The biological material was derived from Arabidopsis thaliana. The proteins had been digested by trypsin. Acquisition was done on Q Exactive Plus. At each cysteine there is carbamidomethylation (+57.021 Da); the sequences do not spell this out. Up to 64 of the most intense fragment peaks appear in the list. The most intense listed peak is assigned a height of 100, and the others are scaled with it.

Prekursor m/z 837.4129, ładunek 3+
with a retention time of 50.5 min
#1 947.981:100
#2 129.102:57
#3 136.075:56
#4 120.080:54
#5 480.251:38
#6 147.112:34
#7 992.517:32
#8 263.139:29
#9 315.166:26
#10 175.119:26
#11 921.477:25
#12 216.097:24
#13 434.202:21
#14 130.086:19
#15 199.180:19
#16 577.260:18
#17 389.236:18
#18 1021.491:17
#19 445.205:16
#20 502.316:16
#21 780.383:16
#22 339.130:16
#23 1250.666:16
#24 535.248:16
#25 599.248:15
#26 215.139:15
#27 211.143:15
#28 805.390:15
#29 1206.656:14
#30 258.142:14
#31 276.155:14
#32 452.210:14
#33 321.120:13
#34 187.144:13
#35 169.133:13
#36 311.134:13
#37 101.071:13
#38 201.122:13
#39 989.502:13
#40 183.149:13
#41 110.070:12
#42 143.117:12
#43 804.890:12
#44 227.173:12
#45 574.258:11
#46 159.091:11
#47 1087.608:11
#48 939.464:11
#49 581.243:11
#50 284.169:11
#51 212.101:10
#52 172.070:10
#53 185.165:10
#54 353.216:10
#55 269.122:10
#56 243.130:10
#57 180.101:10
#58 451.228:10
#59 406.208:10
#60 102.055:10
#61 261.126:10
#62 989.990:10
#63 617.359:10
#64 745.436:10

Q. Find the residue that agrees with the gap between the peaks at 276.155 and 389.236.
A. The observed gap, 113.081, agrees with the residue mass of leucine or isoleucine (L/I), 113.084.

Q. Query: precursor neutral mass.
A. From (m/z − 1.00728) × 3 we get 2509.217 Da.

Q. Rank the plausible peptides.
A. NGPSLM(ox)PGGSFQAYDNIKDILEK, near certain, 99%

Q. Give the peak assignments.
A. 101.071 imm Q, 102.055 imm E, 120.080 imm F, 129.102 y1-H2O, 130.086 y1-NH3, 136.075 imm Y, 147.112 y1, 172.070 b2, 199.180 IL-CO internal, 201.122 SL internal, 212.101 PGG internal, 227.173 IL internal, 258.142 y2-H2O, 261.126 LM(ox) internal, 269.122 b3, 276.155 y2, 339.130 b4-NH3, 389.236 y3, 434.202 SFQA internal, 445.205 PSLM(ox) internal, 451.228 b5-H2O, 452.210 b5-NH3, 502.316 y4, 574.258 PGGSFQ internal, 599.248 b6-NH3, 617.359 y5, 745.436 y6, 780.383 y21^3, 939.464 y17-NH3^2, 947.981 y17^2, 1021.491 y18^2, 1087.608 y9, 1250.666 y10